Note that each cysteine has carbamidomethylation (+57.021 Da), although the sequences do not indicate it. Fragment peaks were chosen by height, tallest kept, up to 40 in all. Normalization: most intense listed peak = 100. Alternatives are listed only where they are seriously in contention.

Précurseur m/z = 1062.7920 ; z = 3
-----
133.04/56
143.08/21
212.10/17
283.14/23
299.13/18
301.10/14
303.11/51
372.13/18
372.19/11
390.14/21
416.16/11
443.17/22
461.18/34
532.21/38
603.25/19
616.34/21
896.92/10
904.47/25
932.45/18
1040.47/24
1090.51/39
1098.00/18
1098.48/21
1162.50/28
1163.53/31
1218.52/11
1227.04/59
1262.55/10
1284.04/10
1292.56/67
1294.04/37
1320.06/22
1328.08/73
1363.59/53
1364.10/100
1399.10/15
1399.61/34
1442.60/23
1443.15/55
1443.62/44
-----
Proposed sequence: AACSAAAMEEDSEASSSRIGDSSQGDNNLQK
ID confidence: 99%
Competing matches: none in contention
Theoretical neutral mass: 3185.3473 Da
Bond coverage: 15 of 30
Species: Homo sapiens
Peak assignments:
| m/z | ion |
|---|---|
| 133.04 | immonium C(cam) |
| 143.08 | b2 |
| 303.11 | b3 |
| 372.13 | b4-H2O |
| 390.14 | b4 |
| 443.17 | b5-H2O |
| 461.18 | b5 |
| 532.21 | b6 |
| 603.25 | b7 |
| 616.34 | y5 |
| 896.92 | y17++ |
| 932.45 | y18++ |
| 1040.47 | y20++ |
| 1090.51 | y10 |
| 1098.00 | y21++ |
| 1162.50 | y22++ |
| 1218.52 | y23-NH3++ |
| 1227.04 | y23++ |
| 1262.55 | y12 |
| 1284.04 | y24-NH3++ |
| 1292.56 | y24++ |
| 1328.08 | y25++ |
| 1363.59 | y26++ |
| 1364.10 | y26++ isotope |
| 1399.10 | y27++ |
| 1399.61 | y27++ isotope |
| 1442.60 | y28++ |

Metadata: Organism(s): Homo sapiens. Experimental condition: method: Q Exactive, LC-MS/MS. Cleaved with trypsin. Frag. method: HCD.